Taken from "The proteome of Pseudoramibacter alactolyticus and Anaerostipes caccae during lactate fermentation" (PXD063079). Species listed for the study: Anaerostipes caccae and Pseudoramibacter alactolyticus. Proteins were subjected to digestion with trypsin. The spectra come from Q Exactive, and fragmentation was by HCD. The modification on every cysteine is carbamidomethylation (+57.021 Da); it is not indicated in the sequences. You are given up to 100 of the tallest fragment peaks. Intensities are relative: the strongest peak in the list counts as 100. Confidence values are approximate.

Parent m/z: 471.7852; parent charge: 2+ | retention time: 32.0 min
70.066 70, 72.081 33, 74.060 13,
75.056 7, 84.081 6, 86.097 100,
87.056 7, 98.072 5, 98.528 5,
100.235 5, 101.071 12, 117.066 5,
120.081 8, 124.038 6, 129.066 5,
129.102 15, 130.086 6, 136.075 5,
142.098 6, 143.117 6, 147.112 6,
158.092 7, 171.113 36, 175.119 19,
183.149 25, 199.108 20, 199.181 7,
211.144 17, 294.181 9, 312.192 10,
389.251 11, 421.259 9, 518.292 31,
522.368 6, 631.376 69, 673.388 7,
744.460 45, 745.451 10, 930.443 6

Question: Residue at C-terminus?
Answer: Arginine, symbol R.

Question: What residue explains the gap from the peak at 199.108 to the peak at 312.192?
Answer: For a gap of 113.084, the match is leucine or isoleucine (L/I), with residue mass 113.084.

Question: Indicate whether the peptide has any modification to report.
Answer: No, none to report.

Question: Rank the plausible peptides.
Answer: TPLLELTR
Reliability: almost certain, 99%

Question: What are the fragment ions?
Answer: Imm-L/I at 86.097, Imm-P at 70.066, y(5) at 631.376, y(6) at 744.460, a(2) at 171.113, y(4) at 518.292, PL-CO internal at 183.149, b(2) at 199.108, y(1) at 175.119, PL internal at 211.144, a(1) at 74.060, y(3) at 389.251, b(3) at 312.192, y(7)++ at 421.259, b(3)-H2O at 294.181, y(1)-NH3 at 158.092

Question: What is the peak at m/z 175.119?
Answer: The annotation at m/z 175.119 is y(1), which stands for the last residue (R), charge 1+.

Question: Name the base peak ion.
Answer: The signal at m/z 86.097 is annotated Imm-L/I: the immonium ion of leucine or isoleucine.